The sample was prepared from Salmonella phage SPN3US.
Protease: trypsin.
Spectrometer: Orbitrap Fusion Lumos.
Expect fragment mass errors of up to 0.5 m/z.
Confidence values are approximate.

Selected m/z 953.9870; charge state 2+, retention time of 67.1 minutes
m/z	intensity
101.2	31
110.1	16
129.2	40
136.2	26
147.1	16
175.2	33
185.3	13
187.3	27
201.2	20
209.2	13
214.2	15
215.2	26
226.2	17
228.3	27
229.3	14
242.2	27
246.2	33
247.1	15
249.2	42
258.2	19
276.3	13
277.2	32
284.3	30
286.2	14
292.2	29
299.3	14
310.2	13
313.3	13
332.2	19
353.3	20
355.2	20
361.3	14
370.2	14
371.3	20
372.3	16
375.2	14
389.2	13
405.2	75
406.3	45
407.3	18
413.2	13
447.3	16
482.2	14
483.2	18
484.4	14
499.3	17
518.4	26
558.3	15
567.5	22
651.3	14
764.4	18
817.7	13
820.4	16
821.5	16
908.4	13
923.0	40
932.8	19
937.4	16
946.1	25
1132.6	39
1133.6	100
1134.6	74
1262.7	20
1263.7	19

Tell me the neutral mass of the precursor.
The neutral mass is 1905.959 Da, from (m/z − 1.00728) × 2.

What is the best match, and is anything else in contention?
LYQLQEPQSGLQFEAR
Reliability: 99%

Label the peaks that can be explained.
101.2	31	none
110.1	16	none
129.2	40	none
136.2	26	Y immonium
147.1	16	none
175.2	33	y1
185.3	13	none
187.3	27	none
201.2	20	none
209.2	13	none
214.2	15	none
215.2	26	none
226.2	17	none
228.3	27	y2-H2O
229.3	14	none
242.2	27	none
246.2	33	y2
247.1	15	none
249.2	42	a2
258.2	19	none
276.3	13	none
277.2	32	b2
284.3	30	none
286.2	14	none
292.2	29	none
299.3	14	none
310.2	13	none
313.3	13	none
332.2	19	none
353.3	20	none
355.2	20	none
361.3	14	none
370.2	14	none
371.3	20	none
372.3	16	none
375.2	14	y3
389.2	13	none
405.2	75	b3
406.3	45	none
407.3	18	none
413.2	13	none
447.3	16	none
482.2	14	none
483.2	18	none
484.4	14	none
499.3	17	none
518.4	26	b4 or y9²⁺
558.3	15	none
567.5	22	none
651.3	14	none
764.4	18	none
817.7	13	none
820.4	16	y7
821.5	16	none
908.4	13	none
923.0	40	none
932.8	19	none
937.4	16	none
946.1	25	none
1132.6	39	y10
1133.6	100	none
1134.6	74	none
1262.7	20	none
1263.7	19	none

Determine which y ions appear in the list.
y1, y2, y3, y7 and y10.

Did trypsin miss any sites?
There are none.